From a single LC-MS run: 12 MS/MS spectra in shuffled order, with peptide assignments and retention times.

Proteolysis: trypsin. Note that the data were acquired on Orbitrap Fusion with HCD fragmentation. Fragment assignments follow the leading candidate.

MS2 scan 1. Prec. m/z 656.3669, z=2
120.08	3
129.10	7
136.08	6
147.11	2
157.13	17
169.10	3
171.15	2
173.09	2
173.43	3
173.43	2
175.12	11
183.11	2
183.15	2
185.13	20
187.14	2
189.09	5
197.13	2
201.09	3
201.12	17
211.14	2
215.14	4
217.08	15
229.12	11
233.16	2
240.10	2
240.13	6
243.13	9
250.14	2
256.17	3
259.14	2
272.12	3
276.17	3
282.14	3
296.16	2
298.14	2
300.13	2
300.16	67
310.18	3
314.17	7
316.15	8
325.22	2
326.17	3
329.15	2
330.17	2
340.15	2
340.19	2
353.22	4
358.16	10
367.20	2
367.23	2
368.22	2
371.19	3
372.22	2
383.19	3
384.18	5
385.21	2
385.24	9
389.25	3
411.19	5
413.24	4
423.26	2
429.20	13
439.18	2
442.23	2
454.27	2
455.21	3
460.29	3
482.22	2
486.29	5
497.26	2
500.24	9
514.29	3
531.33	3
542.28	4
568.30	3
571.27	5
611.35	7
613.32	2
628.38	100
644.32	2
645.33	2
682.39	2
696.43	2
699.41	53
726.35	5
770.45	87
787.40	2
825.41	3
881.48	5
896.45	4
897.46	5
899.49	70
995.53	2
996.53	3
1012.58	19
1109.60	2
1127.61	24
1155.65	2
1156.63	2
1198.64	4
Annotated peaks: 175.12 is y1; 276.17 is y2; 389.25 is y3; 460.29 is y4; 531.33 is y5; 628.38 is y6; 699.41 is y7; 770.45 is y8; 899.49 is y9; 1012.58 is y10; 1127.61 is y11; 1198.64 is y12; 185.13 is b2; 300.16 is b3; 413.24 is b4; 542.28 is b5; 613.32 is b6; 259.14 is y2-NH3; 372.22 is y3-NH3; 611.35 is y6-NH3; 682.39 is y7-NH3; 881.48 is y9-H2O; 1109.60 is y11-H2O; 282.14 is b3-H2O; 157.13 is a2; 385.24 is a4; 514.29 is a5; 169.10 is internal AP; 173.09 is internal EA-CO; 187.14 is internal LT-CO; 197.13 is internal LT-H2O; 201.09 is internal EA; 201.12 is internal DL-CO; 215.14 is internal LT; 229.12 is internal DL; 240.13 is internal AAP; 243.13 is internal LE; 256.17 is internal AAL; 272.12 is internal EAA; 296.16 is internal LEA-H2O; 314.17 is internal LEA; 340.15 is internal DLE-H2O; 353.22 is internal PAAL; 358.16 is internal DLE; 385.21 is internal LEAA; 429.20 is internal ADLE; 454.27 is internal PAALT
Peptide candidates:
1. LADLEAAPAALTR	very strong
RT (min): 37.3

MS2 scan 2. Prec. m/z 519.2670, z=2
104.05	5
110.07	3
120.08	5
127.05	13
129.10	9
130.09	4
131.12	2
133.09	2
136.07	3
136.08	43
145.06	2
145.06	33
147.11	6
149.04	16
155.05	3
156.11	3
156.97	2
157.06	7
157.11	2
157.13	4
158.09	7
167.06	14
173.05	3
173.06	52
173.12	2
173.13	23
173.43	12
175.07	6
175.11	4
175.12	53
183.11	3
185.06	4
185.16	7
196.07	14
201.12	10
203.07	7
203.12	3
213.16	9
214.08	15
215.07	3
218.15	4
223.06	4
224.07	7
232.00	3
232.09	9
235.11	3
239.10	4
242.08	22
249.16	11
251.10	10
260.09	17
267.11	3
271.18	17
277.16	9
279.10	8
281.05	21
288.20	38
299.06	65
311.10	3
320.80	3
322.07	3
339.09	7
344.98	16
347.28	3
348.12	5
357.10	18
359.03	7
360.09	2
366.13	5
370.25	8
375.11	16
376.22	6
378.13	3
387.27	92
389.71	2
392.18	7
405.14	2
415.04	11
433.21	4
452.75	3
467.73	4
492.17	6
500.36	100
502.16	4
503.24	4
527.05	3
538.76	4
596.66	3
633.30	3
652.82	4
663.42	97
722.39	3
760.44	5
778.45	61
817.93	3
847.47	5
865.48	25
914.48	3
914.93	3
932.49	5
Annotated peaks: 175.12 is y1; 288.20 is y2; 387.27 is y3; 500.36 is y4; 663.42 is y5; 778.45 is y6; 865.48 is y7; 173.06 is b2; 260.09 is b3; 375.11 is b4; 157.11 is y1-H2O; 158.09 is y1-NH3; 271.18 is y2-NH3; 370.25 is y3-NH3; 760.44 is y6-H2O; 847.47 is y7-H2O; 452.75 is y8-H2O++; 155.05 is b2-H2O; 242.08 is b3-H2O; 357.10 is b4-H2O; 145.06 is a2; 232.09 is a3; 175.07 is internal SD-CO; 185.06 is internal SD-H2O; 185.16 is internal IV-CO; 203.07 is internal SD; 213.16 is internal IV; 249.16 is internal YI-CO; 251.10 is internal DY-CO; 277.16 is internal YI; 279.10 is internal DY; 348.12 is internal SDY-H2O; 366.13 is internal SDY; 376.22 is internal YIV; 392.18 is internal DYI; 136.08 is imm(Y)
Peptide candidates:
1. DGSDYIVLR	very strong
RT (min): 37.4

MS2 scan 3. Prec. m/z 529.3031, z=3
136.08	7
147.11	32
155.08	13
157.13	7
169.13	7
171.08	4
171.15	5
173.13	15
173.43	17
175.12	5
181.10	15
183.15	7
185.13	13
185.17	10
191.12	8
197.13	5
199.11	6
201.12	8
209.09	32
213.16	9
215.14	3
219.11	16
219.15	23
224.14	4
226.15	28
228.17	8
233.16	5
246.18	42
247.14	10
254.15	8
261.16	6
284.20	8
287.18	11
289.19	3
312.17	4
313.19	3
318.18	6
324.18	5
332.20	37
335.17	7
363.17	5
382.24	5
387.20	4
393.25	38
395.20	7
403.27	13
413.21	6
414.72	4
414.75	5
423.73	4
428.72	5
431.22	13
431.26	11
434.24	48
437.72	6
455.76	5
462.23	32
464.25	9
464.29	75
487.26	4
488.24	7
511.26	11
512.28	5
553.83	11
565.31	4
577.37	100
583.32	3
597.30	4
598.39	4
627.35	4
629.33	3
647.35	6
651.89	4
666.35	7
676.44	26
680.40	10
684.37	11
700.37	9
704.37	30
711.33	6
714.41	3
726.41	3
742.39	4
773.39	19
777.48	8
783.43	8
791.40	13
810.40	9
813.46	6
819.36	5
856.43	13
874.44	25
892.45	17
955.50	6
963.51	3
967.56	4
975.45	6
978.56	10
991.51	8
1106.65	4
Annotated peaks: 147.11 is y1; 246.18 is y2; 393.25 is y3; 197.13 is y3++; 464.29 is y4; 577.37 is y5; 289.19 is y5++; 676.44 is y6; 777.48 is y7; 978.56 is y10; 1106.65 is y11; 553.83 is y11++; 651.89 is y13++; 680.40 is y14++; 228.17 is y2-H2O; 209.09 is b2-H2O; 363.17 is b4-H2O; 462.23 is b5-H2O; 647.35 is b7-H2O; 324.18 is b7-H2O++; 704.37 is b8-H2O; 791.40 is b9-H2O; 892.45 is b10-H2O; 991.51 is b11-H2O; 199.11 is a2; 155.08 is internal PG; 157.13 is internal IA-CO; 173.13 is internal TV-CO; 185.13 is internal IA; 185.17 is internal VI-CO; 191.12 is internal AF-CO; 201.12 is internal TV; 213.16 is internal VI; 219.11 is internal AF; 219.15 is internal FV-CO; 247.14 is internal FV; 254.15 is internal GPV; 284.20 is internal VIA; 318.18 is internal AFV; 332.20 is internal IAF; 382.24 is internal GPVK; 431.26 is internal VIAF
Peptide candidates:
1. EPGPVKGGSTVIAFVK	very strong
RT (min): 34.3

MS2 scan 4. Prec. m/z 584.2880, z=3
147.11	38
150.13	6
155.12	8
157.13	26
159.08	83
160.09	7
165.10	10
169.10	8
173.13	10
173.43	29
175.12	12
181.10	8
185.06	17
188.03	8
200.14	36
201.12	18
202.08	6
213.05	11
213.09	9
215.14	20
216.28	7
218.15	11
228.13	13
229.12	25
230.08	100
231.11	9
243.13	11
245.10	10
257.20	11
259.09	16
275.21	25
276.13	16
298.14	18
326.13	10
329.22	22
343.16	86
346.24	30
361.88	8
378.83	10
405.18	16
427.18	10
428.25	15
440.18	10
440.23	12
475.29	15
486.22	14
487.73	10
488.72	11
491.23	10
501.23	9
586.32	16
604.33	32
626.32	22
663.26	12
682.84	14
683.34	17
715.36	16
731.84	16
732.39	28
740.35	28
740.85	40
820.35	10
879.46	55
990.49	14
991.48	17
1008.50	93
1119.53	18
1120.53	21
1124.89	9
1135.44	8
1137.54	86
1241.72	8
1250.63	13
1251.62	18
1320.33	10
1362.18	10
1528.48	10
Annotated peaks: 147.11 is y1; 275.21 is y2; 346.24 is y3; 475.29 is y4; 604.33 is y5; 732.39 is y6; 879.46 is y7; 440.23 is y7++; 1008.50 is y8; 1137.54 is y9; 1250.63 is y10; 682.84 is y11++; 740.35 is y12++; 159.08 is b2; 501.23 is b5; 257.20 is y2-H2O; 329.22 is y3-NH3; 586.32 is y5-H2O; 715.36 is y6-NH3; 990.49 is y8-H2O; 991.48 is y8-NH3; 1119.53 is y9-H2O; 731.84 is y12-NH3++; 200.14 is internal AK; 201.12 is internal ID-CO; 215.14 is internal LE-CO; 228.13 is internal NL; 229.12 is internal ID; 230.08 is internal DN; 243.13 is internal LE; 259.09 is internal EE; 276.13 is internal FQ; 343.16 is internal IDN; 405.18 is internal EFQ; 486.22 is internal NLEE; 683.34 is y11++ isotope; 740.85 is y12++ isotope; 1120.53 is y9-H2O isotope
Peptide candidates:
1. SAIDNLEEFQEEAKK	very strong
RT (min): 36.4

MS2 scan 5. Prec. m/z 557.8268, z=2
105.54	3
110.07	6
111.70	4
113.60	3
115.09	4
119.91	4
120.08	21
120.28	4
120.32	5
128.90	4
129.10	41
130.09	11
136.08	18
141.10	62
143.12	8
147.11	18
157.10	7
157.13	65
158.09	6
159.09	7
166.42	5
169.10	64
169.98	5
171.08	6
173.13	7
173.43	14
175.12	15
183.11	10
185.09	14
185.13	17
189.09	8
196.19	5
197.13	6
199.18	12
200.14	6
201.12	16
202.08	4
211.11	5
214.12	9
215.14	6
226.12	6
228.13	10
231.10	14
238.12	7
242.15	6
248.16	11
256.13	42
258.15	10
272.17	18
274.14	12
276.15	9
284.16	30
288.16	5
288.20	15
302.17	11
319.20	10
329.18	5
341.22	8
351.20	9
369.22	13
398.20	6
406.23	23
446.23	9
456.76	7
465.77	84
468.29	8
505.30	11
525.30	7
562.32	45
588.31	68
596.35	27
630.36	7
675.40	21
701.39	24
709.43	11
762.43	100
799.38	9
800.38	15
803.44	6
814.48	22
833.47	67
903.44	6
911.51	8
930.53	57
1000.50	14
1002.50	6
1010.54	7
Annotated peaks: 147.11 is y1; 248.16 is y2; 319.20 is y3; 406.23 is y4; 505.30 is y5; 562.32 is y6; 675.40 is y7; 762.43 is y8; 833.47 is y9; 930.53 is y10; 465.77 is y10++; 185.13 is b2; 129.10 is y1-H2O; 130.09 is y1-NH3; 302.17 is y3-NH3; 456.76 is y10-H2O++; 157.13 is a2; 238.12 is internal PAS-H2O; 256.13 is internal PAS; 258.15 is internal SLG; 329.18 is internal ASLG; 525.30 is internal PASLGV
Peptide candidates:
1. AIPASLGVSATK	very strong
RT (min): 32.3

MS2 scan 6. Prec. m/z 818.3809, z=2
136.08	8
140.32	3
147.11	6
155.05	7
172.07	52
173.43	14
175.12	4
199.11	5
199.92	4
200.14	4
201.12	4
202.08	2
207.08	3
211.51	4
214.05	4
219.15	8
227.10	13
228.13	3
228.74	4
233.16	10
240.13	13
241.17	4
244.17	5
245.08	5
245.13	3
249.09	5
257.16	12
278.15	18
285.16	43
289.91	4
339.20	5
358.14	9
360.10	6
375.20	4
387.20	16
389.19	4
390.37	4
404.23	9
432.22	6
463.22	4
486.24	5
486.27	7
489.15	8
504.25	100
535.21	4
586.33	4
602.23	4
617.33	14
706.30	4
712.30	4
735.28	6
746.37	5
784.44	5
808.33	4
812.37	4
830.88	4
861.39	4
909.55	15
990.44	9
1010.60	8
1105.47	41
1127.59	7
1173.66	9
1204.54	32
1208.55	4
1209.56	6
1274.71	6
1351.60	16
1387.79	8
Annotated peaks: 147.11 is y1; 278.15 is y2; 504.25 is y4; 617.33 is y5; 990.44 is y8; 1105.47 is y9; 1204.54 is y10; 1351.60 is y11; 172.07 is b2; 285.16 is b3; 432.22 is b4; 389.19 is y3-H2O; 486.24 is y4-H2O; 155.05 is b2-NH3; 257.16 is a3; 404.23 is a4; 199.11 is internal PE-CO; 200.14 is internal NL-CO; 227.10 is internal PE; 228.13 is internal NL; 245.08 is internal DE; 358.14 is internal PEM; 360.10 is internal DED; 375.20 is internal NLF; 489.15 is internal DEDE
Peptide candidates:
1. GNLFVDEDELPEMK	very strong
RT (min): 42.2

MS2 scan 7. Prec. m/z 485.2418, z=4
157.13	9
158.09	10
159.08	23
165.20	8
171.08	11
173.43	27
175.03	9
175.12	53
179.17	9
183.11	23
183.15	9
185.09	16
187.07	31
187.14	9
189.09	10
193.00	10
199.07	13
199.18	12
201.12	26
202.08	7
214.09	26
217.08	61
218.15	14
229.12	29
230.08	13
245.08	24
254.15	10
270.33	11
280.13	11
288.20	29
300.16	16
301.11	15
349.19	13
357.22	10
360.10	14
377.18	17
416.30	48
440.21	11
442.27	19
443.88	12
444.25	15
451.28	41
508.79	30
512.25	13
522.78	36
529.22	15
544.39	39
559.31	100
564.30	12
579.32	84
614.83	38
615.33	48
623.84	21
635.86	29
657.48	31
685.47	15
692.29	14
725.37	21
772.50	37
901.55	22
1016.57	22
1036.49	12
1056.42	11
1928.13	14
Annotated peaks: 175.12 is y1; 288.20 is y2; 416.30 is y3; 544.39 is y4; 657.48 is y5; 772.50 is y6; 901.55 is y7; 451.28 is y7++; 1016.57 is y8; 508.79 is y8++; 559.31 is y9++; 623.84 is y10++; 229.12 is b2; 300.16 is b3; 529.22 is b5; 692.29 is b6; 158.09 is y1-NH3; 442.27 is y7-H2O++; 614.83 is y10-H2O++; 201.12 is a2; 159.08 is internal DA-CO; 187.07 is internal DA; 189.09 is internal TD-CO; 199.07 is internal TD-H2O; 217.08 is internal TD; 230.08 is internal DN; 245.08 is internal DE; 301.11 is internal ADN; 357.22 is internal DLK; 360.10 is internal DED; 615.33 is y10-H2O++ isotope
Peptide candidates:
1. LDADNYETDEDLKKIR	very strong
RT (min): 30.6

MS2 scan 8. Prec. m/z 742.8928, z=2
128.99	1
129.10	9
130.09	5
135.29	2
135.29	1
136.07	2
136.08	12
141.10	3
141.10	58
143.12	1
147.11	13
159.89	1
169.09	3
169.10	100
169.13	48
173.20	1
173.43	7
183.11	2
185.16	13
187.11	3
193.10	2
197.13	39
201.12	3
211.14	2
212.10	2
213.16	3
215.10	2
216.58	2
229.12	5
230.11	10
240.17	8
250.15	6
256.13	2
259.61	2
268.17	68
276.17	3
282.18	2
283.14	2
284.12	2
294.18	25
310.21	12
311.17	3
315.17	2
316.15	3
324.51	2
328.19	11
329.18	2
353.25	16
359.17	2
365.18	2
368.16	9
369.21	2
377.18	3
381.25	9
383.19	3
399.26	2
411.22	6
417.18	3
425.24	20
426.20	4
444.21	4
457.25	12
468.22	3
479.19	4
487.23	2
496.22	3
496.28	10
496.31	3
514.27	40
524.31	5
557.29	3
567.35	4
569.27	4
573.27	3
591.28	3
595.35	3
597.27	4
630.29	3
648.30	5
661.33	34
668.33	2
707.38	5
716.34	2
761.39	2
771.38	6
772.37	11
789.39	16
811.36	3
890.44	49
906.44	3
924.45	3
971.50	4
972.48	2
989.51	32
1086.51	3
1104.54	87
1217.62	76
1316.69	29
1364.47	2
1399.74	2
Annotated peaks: 147.11 is y1; 294.18 is y2; 457.25 is y3; 514.27 is y4; 661.33 is y5; 789.39 is y6; 890.44 is y7; 989.51 is y8; 1104.54 is y9; 1217.62 is y10; 1316.69 is y11; 707.38 is y12++; 169.10 is b2; 268.17 is b3; 381.25 is b4; 496.28 is b5; 595.35 is b6; 129.10 is y1-H2O; 130.09 is y1-NH3; 276.17 is y2-H2O; 772.37 is y6-NH3; 972.48 is y8-NH3; 250.15 is b3-H2O; 141.10 is a2; 240.17 is a3; 353.25 is a4; 567.35 is a6; 169.13 is internal PV-CO; 183.11 is internal VT-H2O; 185.16 is internal VI-CO; 187.11 is internal DV-CO; 197.13 is internal PV; 201.12 is internal VT; 212.10 is internal TQ-H2O; 213.16 is internal VI; 215.10 is internal DV; 229.12 is internal ID; 230.11 is internal TQ; 310.21 is internal PVI; 311.17 is internal VTQ-H2O; 316.15 is internal DVT; 328.19 is internal VID; 329.18 is internal VTQ; 359.17 is internal TQF-H2O; 368.16 is internal FGY; 377.18 is internal TQF; 425.24 is internal PVID; 444.21 is internal DVTQ; 496.22 is internal QFGY; 524.31 is internal PVIDV; 136.08 is imm(Y)
Peptide candidates:
1. APVIDVTQFGYFK	very strong
RT (min): 44.7

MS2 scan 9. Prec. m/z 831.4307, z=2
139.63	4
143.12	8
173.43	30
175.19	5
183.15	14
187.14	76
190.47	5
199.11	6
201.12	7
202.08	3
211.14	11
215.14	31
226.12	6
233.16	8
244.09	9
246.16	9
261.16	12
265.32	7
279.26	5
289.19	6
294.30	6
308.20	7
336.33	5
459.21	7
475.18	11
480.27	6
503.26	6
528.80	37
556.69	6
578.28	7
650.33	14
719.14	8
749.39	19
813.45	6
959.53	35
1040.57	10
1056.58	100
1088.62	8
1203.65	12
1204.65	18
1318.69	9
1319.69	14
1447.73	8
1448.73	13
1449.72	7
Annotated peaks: 246.16 is y2; 503.26 is y5; 650.33 is y6; 749.39 is y7; 959.53 is y9; 480.27 is y9++; 1056.58 is y10; 528.80 is y10++; 1203.65 is y11; 1318.69 is y12; 1447.73 is y13; 215.14 is b2; 459.21 is b4; 187.14 is a2; 183.15 is internal PI-CO; 211.14 is internal PI; 308.20 is internal PPI; 1448.73 is y13 isotope
Peptide candidates:
1. TIEDFPPIVFAGEAR	very strong
RT (min): 45.7

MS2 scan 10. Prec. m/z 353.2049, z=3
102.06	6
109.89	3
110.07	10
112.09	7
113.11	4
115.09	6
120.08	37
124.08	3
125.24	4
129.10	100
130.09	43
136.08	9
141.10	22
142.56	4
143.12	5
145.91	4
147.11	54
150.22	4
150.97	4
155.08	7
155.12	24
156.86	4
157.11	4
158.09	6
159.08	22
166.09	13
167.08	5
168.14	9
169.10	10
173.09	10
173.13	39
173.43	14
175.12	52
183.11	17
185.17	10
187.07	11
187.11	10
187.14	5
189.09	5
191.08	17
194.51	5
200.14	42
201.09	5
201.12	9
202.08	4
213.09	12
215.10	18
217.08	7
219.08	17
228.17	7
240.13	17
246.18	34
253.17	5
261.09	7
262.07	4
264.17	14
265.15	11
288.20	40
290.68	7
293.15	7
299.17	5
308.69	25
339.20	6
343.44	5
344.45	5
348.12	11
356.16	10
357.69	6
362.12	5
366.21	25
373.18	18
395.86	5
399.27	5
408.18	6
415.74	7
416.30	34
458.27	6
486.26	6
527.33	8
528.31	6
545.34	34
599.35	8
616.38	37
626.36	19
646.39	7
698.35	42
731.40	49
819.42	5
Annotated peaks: 175.12 is y1; 288.20 is y2; 416.30 is y3; 545.34 is y4; 616.38 is y5; 308.69 is y5++; 731.40 is y6; 366.21 is y6++; 415.74 is y7++; 157.11 is y1-H2O; 158.09 is y1-NH3; 399.27 is y3-NH3; 527.33 is y4-H2O; 528.31 is y4-NH3; 264.17 is y4-H2O++; 599.35 is y5-NH3; 357.69 is y6-NH3++; 200.14 is a2; 102.06 is imm(E); 112.09 is imm(R-NH3)
Peptide candidates:
1. NIVDAEKLR	very strong
RT (min): 29.4

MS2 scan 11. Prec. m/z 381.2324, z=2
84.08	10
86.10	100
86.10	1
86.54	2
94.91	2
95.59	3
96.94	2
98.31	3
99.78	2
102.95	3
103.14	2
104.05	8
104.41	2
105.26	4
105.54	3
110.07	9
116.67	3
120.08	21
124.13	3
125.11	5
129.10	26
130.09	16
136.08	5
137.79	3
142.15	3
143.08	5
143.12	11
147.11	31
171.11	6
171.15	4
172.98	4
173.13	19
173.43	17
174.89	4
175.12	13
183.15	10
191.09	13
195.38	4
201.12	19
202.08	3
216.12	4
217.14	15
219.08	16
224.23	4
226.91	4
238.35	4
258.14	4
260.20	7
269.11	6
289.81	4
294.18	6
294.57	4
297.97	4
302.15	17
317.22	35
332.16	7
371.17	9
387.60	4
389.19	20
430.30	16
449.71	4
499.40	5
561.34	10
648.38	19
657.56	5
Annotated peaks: 147.11 is y1; 260.20 is y2; 317.22 is y3; 430.30 is y4; 561.34 is y5; 648.38 is y6; 201.12 is b2; 332.16 is b3; 129.10 is y1-H2O; 130.09 is y1-NH3; 173.13 is a2; 143.12 is internal IG-CO; 171.11 is internal IG; 191.09 is internal SM-CO; 219.08 is internal SM; 302.15 is internal MIG; 389.19 is internal SMIG; 84.08 is imm(K-NH3); 86.10 is imm(L/I); 104.05 is imm(M)
Peptide candidates:
1. LSMIGIK	very strong
RT (min): 34.6

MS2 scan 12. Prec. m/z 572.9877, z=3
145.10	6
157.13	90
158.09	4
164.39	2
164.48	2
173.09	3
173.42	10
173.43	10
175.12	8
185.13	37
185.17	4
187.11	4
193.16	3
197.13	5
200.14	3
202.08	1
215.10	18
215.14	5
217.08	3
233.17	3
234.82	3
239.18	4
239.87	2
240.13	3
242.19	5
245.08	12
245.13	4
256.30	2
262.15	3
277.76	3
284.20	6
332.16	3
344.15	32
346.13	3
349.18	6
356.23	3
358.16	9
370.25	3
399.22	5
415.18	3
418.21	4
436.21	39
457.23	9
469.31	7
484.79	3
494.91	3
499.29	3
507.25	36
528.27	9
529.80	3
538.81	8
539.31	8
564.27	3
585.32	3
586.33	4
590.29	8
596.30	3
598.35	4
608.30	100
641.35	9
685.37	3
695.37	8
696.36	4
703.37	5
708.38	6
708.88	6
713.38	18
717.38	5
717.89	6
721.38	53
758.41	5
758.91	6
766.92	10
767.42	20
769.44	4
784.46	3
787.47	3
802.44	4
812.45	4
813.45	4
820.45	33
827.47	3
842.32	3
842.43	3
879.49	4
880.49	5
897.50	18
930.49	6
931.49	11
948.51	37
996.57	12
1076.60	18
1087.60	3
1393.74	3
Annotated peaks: 175.12 is y1; 262.15 is y2; 349.18 is y3; 436.21 is y4; 507.25 is y5; 608.30 is y6; 721.38 is y7; 820.45 is y8; 948.51 is y9; 1076.60 is y10; 538.81 is y10++; 717.38 is y13++; 766.92 is y14++; 185.13 is b2; 284.20 is b3; 399.22 is b4; 528.27 is b5; 641.35 is b6; 769.44 is b7; 897.50 is b8; 996.57 is b9; 158.09 is y1-NH3; 245.13 is y2-NH3; 332.16 is y3-NH3; 418.21 is y4-H2O; 590.29 is y6-H2O; 703.37 is y7-H2O; 802.44 is y8-H2O; 930.49 is y9-H2O; 931.49 is y9-NH3; 529.80 is y10-H2O++; 708.38 is y13-H2O++; 758.41 is y14-NH3++; 879.49 is b8-H2O; 157.13 is a2; 145.10 is internal TA-CO; 173.09 is internal TA; 187.11 is internal VD-CO; 197.13 is internal LT-H2O; 215.10 is internal VD; 215.14 is internal LT; 217.08 is internal DE-CO; 242.19 is internal IK; 245.08 is internal DE; 344.15 is internal VDE; 356.23 is internal KQV; 358.16 is internal DEI; 370.25 is internal IKQ; 457.23 is internal IVDE; 469.31 is internal IKQV; 499.29 is internal EIKQ; 539.31 is y10++ isotope; 708.88 is y13-H2O++ isotope; 717.89 is y13++ isotope; 758.91 is y14-NH3++ isotope
Peptide candidates:
1. AIVDEIKQVLTASSSR	very strong
RT (min): 44.5